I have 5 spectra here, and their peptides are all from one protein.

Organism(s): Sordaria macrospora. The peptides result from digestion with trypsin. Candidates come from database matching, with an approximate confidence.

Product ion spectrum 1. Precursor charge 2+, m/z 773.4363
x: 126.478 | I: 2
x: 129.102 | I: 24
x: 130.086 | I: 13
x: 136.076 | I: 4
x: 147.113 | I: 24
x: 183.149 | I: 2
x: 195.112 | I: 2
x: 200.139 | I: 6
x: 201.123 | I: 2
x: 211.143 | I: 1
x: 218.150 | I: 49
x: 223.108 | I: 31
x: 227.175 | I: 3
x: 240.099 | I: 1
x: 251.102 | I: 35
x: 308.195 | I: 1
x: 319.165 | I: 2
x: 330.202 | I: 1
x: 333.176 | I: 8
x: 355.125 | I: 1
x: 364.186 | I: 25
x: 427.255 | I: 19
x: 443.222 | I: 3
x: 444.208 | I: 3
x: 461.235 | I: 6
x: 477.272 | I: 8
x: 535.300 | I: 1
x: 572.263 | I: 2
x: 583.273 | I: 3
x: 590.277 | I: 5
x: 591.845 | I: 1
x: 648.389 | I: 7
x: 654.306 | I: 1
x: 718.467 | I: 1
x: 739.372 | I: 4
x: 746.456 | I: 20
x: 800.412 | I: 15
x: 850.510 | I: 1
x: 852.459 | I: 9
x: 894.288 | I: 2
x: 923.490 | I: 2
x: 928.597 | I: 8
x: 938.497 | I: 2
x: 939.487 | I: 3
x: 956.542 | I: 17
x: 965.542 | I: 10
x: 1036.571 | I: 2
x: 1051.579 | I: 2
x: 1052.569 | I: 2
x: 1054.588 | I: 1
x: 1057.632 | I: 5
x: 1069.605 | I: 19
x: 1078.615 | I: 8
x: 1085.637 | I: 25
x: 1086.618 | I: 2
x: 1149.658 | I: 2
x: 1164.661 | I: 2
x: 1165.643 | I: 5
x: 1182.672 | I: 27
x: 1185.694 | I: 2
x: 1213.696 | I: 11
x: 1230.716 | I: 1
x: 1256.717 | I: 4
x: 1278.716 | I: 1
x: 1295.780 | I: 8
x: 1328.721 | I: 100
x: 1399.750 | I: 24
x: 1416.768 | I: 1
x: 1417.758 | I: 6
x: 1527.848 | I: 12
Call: SYILLRPIEQDAK [99%]
Labelled peaks:
129.102,y1-H2O
130.086,y1-NH3
136.076,Y immonium
147.113,y1
183.149,internal PI-CO
200.139,y2-H2O
201.123,y2-NH3
211.143,internal PI
218.150,y2
223.108,a2
227.175,internal IL
251.102,b2
333.176,y3
364.186,b3
443.222,y4-H2O
444.208,y4-NH3
461.235,y4
477.272,b4
535.300,y9++
572.263,y5-H2O
583.273,internal PIEQD
590.277,y5
591.845,y10++
648.389,y11++
654.306,internal PIEQDA
746.456,b6
800.412,y7
938.497,y8-H2O
939.487,y8-NH3
1051.579,y9-H2O
1052.569,y9-NH3
1069.605,y9
1085.637,b9
1164.661,y10-H2O
1165.643,y10-NH3
1182.672,y10
1185.694,a10
1213.696,b10
1295.780,y11
1328.721,b11
1399.750,b12

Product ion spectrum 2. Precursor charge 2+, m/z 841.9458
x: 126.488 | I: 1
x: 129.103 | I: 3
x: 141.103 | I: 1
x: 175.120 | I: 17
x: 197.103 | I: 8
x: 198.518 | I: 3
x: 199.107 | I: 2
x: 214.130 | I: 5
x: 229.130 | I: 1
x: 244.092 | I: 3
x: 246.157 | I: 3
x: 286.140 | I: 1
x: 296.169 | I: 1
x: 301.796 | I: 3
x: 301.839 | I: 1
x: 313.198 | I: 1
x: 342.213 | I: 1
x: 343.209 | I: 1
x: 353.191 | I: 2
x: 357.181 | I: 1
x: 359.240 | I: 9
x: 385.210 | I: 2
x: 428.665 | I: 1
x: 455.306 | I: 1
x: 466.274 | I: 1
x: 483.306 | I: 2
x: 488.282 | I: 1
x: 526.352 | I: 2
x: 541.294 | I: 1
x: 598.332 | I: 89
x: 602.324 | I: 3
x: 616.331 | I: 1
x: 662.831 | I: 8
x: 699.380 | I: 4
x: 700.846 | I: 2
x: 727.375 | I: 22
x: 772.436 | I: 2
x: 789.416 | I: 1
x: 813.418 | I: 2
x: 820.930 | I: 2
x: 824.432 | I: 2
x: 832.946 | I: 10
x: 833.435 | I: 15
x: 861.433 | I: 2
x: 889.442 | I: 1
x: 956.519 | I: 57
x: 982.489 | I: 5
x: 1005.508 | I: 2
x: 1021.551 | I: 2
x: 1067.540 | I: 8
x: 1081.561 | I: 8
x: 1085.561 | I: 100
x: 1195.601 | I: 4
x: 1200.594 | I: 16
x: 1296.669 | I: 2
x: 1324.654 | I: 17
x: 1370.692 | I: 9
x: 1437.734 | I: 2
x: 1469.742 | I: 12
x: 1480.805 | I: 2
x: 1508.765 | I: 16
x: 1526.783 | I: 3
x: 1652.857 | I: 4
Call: GRVGIDEPSAVNEIAR [99%]
Labelled peaks:
175.120,y1
197.103,b2-NH3
214.130,b2
229.130,y2-NH3
244.092,internal NE
246.157,y2
286.140,internal GID
296.169,b3-NH3
313.198,b3
342.213,y3-NH3
353.191,b4-NH3
359.240,y3
385.210,internal VGID
455.306,a5
466.274,b5-NH3
483.306,b5
488.282,y4
541.294,b11++
598.332,b6
602.324,y5
662.831,b13++
699.380,a7
727.375,b7
772.436,y7
824.432,b8
832.946,precursor-H2O++
833.435,precursor-NH3++
956.519,y9
982.489,b10
1067.540,y10-H2O
1081.561,b11
1085.561,y10
1195.601,b12
1200.594,y11
1296.669,y12-NH3
1324.654,b13
1370.692,y13
1437.734,b14
1469.742,y14
1508.765,b15

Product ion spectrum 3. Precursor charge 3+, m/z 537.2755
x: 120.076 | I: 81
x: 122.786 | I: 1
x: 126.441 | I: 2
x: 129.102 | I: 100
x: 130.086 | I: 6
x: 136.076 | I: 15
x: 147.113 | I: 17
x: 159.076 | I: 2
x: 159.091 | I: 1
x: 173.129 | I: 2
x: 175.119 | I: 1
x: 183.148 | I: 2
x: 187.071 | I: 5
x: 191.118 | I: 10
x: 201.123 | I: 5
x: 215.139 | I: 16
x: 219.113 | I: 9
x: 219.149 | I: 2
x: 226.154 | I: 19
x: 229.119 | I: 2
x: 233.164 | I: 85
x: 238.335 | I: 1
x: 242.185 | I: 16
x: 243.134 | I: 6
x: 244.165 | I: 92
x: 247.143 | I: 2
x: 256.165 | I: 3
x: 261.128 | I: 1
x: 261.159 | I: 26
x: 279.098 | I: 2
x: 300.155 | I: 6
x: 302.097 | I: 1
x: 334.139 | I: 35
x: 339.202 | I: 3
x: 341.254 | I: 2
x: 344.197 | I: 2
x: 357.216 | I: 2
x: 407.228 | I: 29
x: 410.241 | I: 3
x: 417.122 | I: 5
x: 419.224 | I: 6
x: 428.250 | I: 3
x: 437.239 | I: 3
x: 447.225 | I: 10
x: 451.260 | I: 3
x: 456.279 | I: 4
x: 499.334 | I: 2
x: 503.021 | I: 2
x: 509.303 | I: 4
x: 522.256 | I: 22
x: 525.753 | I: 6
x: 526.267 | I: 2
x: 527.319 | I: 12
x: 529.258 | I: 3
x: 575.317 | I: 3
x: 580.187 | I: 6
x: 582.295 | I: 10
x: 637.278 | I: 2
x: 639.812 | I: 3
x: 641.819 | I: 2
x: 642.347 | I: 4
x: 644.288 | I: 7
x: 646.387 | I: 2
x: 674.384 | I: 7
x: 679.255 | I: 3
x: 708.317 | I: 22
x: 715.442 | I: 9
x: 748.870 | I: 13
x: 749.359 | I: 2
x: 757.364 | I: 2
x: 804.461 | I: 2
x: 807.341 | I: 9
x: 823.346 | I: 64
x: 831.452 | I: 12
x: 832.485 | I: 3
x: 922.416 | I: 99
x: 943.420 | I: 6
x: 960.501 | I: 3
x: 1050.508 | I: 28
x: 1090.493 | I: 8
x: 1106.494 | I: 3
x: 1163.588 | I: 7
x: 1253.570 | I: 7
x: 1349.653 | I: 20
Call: IFADLKVDADDYPK [99%]
Labelled peaks:
129.102,y1-H2O
130.086,y1-NH3
136.076,Y immonium
147.113,y1
159.076,internal AD-CO
187.071,internal AD
191.118,internal FA-CO
201.123,internal DL-CO
219.113,internal FA
226.154,y2-H2O
229.119,internal DL
233.164,a2
242.185,internal LK
244.165,y2
261.159,b2
279.098,internal DY
300.155,internal ADL
302.097,internal DAD
334.139,internal FAD
341.254,internal LKV
407.228,y3
417.122,internal DADD
428.250,internal ADLK
447.225,b4
456.279,internal DLKV
522.256,y4
525.753,y9++
582.295,y10++
637.278,y5
639.812,y11++
708.317,y6
748.870,y13++
823.346,y7
922.416,y8
1050.508,y9
1163.588,y10
1349.653,y12

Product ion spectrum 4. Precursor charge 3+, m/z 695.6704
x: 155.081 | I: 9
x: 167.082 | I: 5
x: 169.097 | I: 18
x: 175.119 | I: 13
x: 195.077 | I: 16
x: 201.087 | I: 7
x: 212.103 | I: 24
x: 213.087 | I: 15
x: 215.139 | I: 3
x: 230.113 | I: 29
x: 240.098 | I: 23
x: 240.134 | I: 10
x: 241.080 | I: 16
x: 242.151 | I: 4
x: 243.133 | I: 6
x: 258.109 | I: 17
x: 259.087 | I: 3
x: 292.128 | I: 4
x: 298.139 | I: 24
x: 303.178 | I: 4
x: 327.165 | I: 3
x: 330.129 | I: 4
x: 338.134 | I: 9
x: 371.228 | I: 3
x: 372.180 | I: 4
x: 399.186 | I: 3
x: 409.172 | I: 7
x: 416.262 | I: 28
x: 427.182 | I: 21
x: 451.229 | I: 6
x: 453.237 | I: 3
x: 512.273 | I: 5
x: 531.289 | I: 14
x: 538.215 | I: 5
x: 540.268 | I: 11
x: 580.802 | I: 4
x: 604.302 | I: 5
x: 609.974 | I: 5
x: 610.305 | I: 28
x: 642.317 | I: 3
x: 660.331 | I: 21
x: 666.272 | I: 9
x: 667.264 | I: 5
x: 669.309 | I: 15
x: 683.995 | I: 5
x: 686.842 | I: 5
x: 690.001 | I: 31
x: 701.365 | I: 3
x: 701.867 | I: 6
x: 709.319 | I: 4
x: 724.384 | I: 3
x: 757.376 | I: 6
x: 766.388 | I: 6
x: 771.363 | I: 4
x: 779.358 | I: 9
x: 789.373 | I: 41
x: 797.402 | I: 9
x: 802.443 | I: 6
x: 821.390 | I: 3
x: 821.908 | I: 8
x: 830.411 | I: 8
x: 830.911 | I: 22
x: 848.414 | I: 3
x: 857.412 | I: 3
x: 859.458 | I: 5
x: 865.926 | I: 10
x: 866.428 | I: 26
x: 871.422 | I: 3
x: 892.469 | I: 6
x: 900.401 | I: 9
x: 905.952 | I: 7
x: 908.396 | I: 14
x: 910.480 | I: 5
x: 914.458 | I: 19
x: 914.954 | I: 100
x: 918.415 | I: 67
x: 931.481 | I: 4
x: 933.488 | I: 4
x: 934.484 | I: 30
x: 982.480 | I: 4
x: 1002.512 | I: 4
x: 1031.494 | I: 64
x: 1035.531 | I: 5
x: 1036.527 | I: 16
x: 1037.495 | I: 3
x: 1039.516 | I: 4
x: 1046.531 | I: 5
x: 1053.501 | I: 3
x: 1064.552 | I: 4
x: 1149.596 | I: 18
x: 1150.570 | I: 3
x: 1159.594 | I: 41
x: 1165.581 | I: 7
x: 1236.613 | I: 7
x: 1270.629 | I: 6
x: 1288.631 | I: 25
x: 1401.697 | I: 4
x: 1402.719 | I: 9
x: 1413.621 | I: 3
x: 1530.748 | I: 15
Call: QEPAEELEKLEEEDLQR [99%]
Labelled peaks:
169.097,internal PA
175.119,y1
201.087,internal AE
215.139,internal EL-CO
230.113,a2
240.098,b2-H2O
241.080,b2-NH3
242.151,internal LQ
243.133,internal EL
258.109,b2
298.139,internal EPA
303.178,y2
327.165,a3
330.129,internal AEE
338.134,b3-NH3
371.228,internal LEK
409.172,b4-NH3
416.262,y3
427.182,internal EPAE
531.289,y4
538.215,b5-NH3
540.268,internal PAEEL
609.974,y15+++
642.317,y5-H2O
660.331,y5
666.272,b6-H2O
669.309,internal PAEELE
690.001,precursor-NH3+++
701.365,y11++
757.376,y12-NH3++
771.363,y6-H2O
779.358,b7-H2O
789.373,y6
830.411,y13++
857.412,y14-NH3++
865.926,y14++
900.401,y7-H2O
908.396,b8-H2O
914.458,y15++
918.415,y7
1031.494,y8
1150.570,b10-NH3
1159.594,y9
1270.629,y10-H2O
1288.631,y10

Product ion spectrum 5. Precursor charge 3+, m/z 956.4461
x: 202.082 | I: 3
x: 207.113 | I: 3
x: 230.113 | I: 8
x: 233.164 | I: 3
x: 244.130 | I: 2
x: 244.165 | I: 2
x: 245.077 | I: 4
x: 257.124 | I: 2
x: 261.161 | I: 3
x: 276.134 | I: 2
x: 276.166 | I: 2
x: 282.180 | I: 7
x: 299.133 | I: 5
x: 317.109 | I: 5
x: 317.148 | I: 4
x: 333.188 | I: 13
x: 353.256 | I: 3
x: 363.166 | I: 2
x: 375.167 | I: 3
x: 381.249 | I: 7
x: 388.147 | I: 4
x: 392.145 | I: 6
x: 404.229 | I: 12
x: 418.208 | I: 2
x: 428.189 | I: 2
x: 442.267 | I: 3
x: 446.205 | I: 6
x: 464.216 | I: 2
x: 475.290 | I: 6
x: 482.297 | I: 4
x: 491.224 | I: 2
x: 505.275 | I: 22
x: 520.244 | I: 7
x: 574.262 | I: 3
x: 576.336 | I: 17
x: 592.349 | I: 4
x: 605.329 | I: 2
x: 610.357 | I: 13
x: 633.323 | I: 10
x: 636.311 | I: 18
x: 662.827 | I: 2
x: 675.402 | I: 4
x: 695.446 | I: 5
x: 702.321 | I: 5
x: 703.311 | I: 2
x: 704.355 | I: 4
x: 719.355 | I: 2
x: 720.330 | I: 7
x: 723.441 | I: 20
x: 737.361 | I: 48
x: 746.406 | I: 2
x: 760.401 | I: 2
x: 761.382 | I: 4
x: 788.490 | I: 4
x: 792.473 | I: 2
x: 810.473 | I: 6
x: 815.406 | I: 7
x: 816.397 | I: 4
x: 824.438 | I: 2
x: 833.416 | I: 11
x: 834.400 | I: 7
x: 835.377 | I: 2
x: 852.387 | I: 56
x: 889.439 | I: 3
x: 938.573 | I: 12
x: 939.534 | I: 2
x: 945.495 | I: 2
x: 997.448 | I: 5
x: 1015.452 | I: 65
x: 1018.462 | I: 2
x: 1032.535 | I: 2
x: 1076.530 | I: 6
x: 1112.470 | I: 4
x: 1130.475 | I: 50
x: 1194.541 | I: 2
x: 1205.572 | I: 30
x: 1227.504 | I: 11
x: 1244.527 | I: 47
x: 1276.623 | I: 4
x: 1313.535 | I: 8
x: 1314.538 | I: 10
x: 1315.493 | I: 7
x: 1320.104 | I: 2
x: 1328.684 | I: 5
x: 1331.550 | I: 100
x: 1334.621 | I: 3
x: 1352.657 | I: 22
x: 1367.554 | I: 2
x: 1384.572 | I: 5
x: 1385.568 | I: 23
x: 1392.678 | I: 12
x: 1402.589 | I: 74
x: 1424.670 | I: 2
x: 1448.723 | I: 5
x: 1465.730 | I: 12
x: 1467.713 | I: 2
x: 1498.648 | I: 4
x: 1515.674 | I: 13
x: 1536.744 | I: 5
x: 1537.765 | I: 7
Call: TGASFQQLKDEFLASNDYDTMTAGTR [99%]
Labelled peaks:
202.082,internal SN
230.113,b3
233.164,internal FL-CO
244.130,y5-H2O++
245.077,internal DE
257.124,internal QQ
261.161,internal FL
276.134,internal FQ
276.166,y2
299.133,b4-H2O
317.109,internal SND
317.148,b4
333.188,y3
363.166,internal SFQ
388.147,internal ASND
392.145,internal DEF
404.229,y4
446.205,b5-H2O
464.216,b5
491.224,internal SFQQ
505.275,y5
520.244,internal KDEF
574.262,b6-H2O
636.311,y6
702.321,b7-H2O
703.311,b7-NH3
719.355,y7-H2O
720.330,b7
737.361,y7
815.406,b8-H2O
816.397,b8-NH3
833.416,b8
852.387,y8
997.448,y9-H2O
1015.452,y9
1076.530,b10
1112.470,y10-H2O
1130.475,y10
1205.572,b11
1227.504,y11-NH3
1244.527,y11
1313.535,y12-H2O
1314.538,y12-NH3
1331.550,y12
1334.621,b12-H2O
1352.657,b12
1384.572,y13-H2O
1385.568,y13-NH3
1402.589,y13
1465.730,b13
1498.648,y14-NH3
1515.674,y14

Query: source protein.
BTB domain transcription factor (SMACR_00291, A0A8S9A470).

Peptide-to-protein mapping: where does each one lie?
GRVGIDEPSAVNEIAR (120-135), SYILLRPIEQDAK (136-148), TGASFQQLKDEFLASNDYDTMTAGTR (185-210), QEPAEELEKLEEEDLQR (335-351), IFADLKVDADDYPK (363-376).

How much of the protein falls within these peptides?
Coverage = 86/381 residues = 23%.